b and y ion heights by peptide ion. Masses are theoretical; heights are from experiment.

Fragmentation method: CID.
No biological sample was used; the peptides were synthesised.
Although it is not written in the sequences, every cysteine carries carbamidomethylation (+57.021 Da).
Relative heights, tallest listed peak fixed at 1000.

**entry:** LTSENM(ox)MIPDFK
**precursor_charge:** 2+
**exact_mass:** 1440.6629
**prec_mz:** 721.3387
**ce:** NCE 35
# m/e	Relative intensity	Annotation
1295.565	30	b11
1227.538	60	y10
1148.496	60	b10
1140.506	20	y9
1033.469	10	b9
1011.464	50	y8
936.417	400	b8
897.421	30	y7
823.332	40	b7
750.385	30	y6
692.292	30	b6
664.797	60	y11^2+
619.345	70	y5
614.273	80	y10^2+
545.257	10	b5
506.261	1000	y4
409.208	20	y3
294.181	120	y2

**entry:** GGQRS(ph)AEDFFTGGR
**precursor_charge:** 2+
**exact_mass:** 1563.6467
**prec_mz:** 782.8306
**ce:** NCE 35
# m/e	Relative intensity	Annotation
1390.542	20	b13
1276.499	10	b11
1175.452	50	b10
1166.451	50	y10
1028.383	70	b9
999.453	170	y9
928.416	70	y8
881.315	390	b8
799.373	180	y7
766.288	180	b7
754.320	80	y13^2+
725.809	560	y12^2+
695.775	30	b13^2+
684.346	1000	y6
667.264	40	b12^2+
661.780	60	y11^2+
638.753	10	b11^2+
637.245	20	b6
566.208	70	b5
537.278	120	y5
400.190	20	y7^2+
399.210	80	b4
390.210	80	y4
289.162	40	y3

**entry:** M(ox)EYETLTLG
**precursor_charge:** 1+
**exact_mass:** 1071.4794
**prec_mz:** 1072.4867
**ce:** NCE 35
# m/e	Relative intensity	Annotation
997.455	1000	b8
925.451	27	y8
884.371	315	b7
783.323	315	b6
670.239	41	b5
569.191	55	b4
440.149	27	b3

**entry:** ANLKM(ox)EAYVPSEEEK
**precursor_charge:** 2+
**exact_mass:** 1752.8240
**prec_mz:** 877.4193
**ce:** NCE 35
# m/e	Relative intensity	Annotation
1607.726	20	b14
1478.683	20	b13
1349.641	20	b12
1327.572	90	y11
1180.537	70	y10
1051.494	90	y9
1036.513	610	b9
980.457	130	y8
937.445	110	b8
841.901	30	y14^2+
817.394	200	y7
804.367	10	b14^2+
774.381	60	b7
728.337	10	y12^2+
718.325	1000	y6
703.344	40	b6
621.273	20	y5
574.302	30	b5
534.241	10	y4
518.760	20	b9^2+
427.266	70	b4
405.198	10	y3

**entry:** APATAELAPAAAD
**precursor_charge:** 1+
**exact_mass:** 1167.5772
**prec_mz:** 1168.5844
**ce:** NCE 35
# m/e	Relative intensity	Annotation
1097.547	10	y12
1035.547	640	b12
964.510	590	b11
929.457	20	y10
893.473	170	b10
828.410	20	y9
822.436	50	b9
757.373	20	y8
725.383	1000	b8
654.346	320	b7
628.330	40	y7
541.262	30	b6
515.246	80	y6
444.209	90	y5

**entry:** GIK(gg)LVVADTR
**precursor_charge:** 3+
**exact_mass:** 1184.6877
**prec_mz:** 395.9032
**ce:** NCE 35
# m/e	Relative intensity	Annotation
724.472	130	b6
660.367	20	y6
625.403	590	b5
561.299	560	y5
526.335	110	b4
508.298	300	y8^2+
506.295	10	b9^2+
462.231	1000	y4
455.771	80	b8^2+
413.251	40	b3
387.229	30	y7^2+
362.739	490	b6^2+
330.687	40	y6^2+
313.205	330	b5^2+
281.153	770	y5^2+
276.167	640	y2
263.671	10	b4^2+
231.619	230	y4^2+
175.119	20	y1
171.113	90	b2